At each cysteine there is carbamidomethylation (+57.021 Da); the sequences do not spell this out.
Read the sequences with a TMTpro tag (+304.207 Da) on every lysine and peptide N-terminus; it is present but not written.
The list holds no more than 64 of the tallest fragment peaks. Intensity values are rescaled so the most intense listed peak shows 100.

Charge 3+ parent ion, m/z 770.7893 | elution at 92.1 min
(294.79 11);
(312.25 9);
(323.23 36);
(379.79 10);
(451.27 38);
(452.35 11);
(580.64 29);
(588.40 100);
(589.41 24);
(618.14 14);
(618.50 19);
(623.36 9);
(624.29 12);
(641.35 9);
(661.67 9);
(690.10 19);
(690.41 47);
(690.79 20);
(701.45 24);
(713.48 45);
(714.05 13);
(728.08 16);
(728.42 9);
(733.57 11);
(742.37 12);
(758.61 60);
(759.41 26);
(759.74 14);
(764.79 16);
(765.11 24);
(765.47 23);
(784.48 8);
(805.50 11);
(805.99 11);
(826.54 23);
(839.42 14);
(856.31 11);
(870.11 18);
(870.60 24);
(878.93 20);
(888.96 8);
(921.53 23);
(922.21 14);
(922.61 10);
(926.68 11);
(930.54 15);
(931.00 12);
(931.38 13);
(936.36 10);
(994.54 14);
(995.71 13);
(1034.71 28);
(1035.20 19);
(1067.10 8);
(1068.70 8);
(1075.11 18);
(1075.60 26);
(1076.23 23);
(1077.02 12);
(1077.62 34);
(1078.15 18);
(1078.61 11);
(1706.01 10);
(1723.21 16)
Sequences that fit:
1. ELSELSLLSLYGIHK, firm
PTMs: only the fixed ones
Calculated monoisotopic mass: 2309.3492 Da
Precursor error: -1.3 ppm
Bond coverage: 8 of 14
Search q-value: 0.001
Measured neutral mass: 2309.346 Da
Order not shown by the fragments: E1-S3, E4-L7, L8-S9
Matched peaks: 294.79 (y2++), 379.79 (y4++), 451.27 (y1), 452.35 (y1 iso1), 588.40 (y2), 589.41 (y2 iso1), 618.14 (y8++), 701.45 (y3), 758.61 (y4), 765.11 (precursor-H2O+++), 805.50 (b12++), 839.42 (y12++), 921.53 (y5), 1034.71 (y6)

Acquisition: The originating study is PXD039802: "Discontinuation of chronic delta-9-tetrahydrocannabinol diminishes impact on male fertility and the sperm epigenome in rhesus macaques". This one is from Macaca mulatta. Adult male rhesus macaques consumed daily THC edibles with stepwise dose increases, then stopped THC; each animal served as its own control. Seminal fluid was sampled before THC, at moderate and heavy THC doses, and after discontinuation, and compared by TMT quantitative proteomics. Recorded for this sample: run type: fraction series; material: seminal fluid; mixed conditions: pre-THC, moderate THC, heavy THC and post-discontinuation samples plus pooled reference. Proteolysis was carried out with trypsin. The instrument was Orbitrap Fusion. Expect fragment mass errors of up to 0.5 m/z.